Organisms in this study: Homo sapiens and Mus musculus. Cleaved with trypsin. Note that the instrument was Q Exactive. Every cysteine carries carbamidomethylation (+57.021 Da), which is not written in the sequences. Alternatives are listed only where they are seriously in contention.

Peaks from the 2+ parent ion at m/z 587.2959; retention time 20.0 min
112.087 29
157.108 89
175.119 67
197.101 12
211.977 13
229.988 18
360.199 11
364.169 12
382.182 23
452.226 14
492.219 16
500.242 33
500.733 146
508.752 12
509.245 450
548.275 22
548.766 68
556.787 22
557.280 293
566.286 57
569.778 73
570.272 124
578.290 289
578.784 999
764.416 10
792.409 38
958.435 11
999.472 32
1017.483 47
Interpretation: no peptide assigned